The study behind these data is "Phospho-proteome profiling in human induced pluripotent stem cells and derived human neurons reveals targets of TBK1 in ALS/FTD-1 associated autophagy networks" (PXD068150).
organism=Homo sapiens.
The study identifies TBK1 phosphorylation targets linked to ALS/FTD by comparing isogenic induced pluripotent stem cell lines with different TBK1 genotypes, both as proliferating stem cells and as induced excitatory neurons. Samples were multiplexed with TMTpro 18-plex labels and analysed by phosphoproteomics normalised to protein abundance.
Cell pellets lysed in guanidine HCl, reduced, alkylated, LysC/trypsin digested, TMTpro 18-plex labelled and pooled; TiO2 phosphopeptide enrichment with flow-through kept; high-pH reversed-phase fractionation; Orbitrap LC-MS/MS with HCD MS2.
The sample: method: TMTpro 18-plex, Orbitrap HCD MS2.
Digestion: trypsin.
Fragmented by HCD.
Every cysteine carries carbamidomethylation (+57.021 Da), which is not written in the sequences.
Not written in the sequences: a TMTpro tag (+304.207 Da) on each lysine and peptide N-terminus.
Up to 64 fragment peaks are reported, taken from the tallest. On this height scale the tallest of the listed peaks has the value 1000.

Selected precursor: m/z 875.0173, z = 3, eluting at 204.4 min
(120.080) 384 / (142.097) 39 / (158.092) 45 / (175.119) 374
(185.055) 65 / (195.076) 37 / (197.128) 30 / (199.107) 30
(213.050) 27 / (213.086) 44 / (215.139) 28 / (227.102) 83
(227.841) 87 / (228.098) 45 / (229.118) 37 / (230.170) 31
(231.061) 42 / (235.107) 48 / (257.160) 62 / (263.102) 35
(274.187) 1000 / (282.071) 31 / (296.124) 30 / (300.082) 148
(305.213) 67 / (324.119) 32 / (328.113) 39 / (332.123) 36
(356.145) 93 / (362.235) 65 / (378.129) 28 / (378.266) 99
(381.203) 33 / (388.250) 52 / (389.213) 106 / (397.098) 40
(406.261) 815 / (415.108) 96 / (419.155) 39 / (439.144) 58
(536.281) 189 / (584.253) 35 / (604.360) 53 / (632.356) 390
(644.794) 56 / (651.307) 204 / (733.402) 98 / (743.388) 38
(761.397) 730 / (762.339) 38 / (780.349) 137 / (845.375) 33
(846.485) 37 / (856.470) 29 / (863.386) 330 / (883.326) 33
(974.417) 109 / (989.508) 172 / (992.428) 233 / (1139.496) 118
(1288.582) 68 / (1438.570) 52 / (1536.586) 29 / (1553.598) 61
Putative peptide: TPEELDDS[+79.9663]DFET[+79.9663]EDFDVR
Confidence: 0.99
Modified residues: phosphorylation on S8 and phosphorylation on T12
Elemental formula: C99[13C]7H158N22[15N]2O49P2
Bonds covered: 10 of 17
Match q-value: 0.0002
Neutral mass: 2622.030 Da
Order not fixed by the main ion series: P2-E3, L5-D6, D7-T12
Fragment matches: 274.187 = y2 | 406.261 = b1 | 761.397 = b4 | 632.356 = b3 | 120.080 = imm(F) | 175.119 = y1 | 863.386 = y7-H3PO4 | 992.428 = y8-H3PO4 | 651.307 = y5 | 536.281 = y4 | 989.508 = b6 | 780.349 = y6 | 1139.496 = y9-H3PO4 | 389.213 = y3 | 378.266 = a1 | 733.402 = a4 | 356.145 = internal PEE | 227.102 = internal PE | 1288.582 = b9-H3PO4 | 305.213 = tag ion | 257.160 = y2-NH3 | 604.360 = a3 | 235.107 = internal DF-CO | 158.092 = y1-NH3 | 231.061 = internal DD | 762.339 = y6-H2O | 743.388 = b4-H2O | 229.118 = internal LD | 263.102 = internal DF | 584.253 = internal PEELD | 199.107 = internal PE-CO | 856.470 = b5-H2O | 378.129 = internal DFD